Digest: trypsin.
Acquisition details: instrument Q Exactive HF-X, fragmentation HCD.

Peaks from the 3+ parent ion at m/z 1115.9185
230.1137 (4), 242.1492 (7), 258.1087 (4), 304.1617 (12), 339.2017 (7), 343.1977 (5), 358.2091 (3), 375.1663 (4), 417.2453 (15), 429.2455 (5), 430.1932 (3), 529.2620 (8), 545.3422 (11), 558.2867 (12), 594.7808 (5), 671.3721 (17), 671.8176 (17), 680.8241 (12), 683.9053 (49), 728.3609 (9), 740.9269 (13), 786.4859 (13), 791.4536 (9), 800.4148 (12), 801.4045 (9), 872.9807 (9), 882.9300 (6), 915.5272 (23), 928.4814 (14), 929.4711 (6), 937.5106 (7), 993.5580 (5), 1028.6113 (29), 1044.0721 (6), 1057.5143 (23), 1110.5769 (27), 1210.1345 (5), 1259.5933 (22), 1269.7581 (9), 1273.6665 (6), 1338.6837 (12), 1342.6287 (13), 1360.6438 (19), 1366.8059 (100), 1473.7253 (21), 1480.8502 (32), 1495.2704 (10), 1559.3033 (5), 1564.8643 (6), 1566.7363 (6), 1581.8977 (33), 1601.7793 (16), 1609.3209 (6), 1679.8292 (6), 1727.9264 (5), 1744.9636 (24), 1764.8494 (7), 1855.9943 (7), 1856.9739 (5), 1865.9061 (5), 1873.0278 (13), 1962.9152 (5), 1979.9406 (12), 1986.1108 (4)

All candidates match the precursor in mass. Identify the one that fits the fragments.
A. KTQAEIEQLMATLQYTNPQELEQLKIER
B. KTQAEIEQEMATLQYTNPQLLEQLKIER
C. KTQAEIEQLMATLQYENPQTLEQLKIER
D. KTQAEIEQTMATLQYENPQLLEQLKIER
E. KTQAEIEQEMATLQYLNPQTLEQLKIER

B. Matches (b and y ions) = 14 for A, 40 for B, 14 for C, 21 for D and 33 for E.

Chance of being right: 99%
Assignments: 304.1617 y2 | 417.2453 y3 | 545.3422 y4 | 786.4859 y6 | 915.5272 y7 | 1028.6113 y8 | 1269.7581 y10 | 1366.8059 y11 | 683.9053 y11++ | 1480.8502 y12 | 740.9269 y12++ | 1581.8977 y13 | 791.4536 y13++ | 1744.9636 y14 | 872.9807 y14++ | 1873.0278 y15 | 1986.1108 y16 | 993.5580 y16++ | 1044.0721 y17++ | 1273.6665 y21++ | 1609.3209 y27++ | 358.2091 b3 | 429.2455 b4 | 558.2867 b5 | 671.3721 b6 | 800.4148 b7 | 928.4814 b8 | 1057.5143 b9 | 529.2620 b9++ | 594.7808 b10++ | 1259.5933 b11 | 1360.6438 b12 | 680.8241 b12++ | 1473.7253 b13 | 1601.7793 b14 | 801.4045 b14++ | 1764.8494 b15 | 882.9300 b15++ | 1865.9061 b16 | 1979.9406 b17 | 1564.8643 y13-NH3 | 1727.9264 y14-NH3 | 1855.9943 y15-NH3 | 1342.6287 b12-H2O | 671.8176 b12-H2O++ | 728.3609 b13-H2O++ | 1962.9152 b17-NH3 | 230.1137 TQ internal | 242.1492 LQ internal | 258.1087 EQ internal | 339.2017 PQL internal | 343.1977 TLQ internal | 430.1932 TQAE internal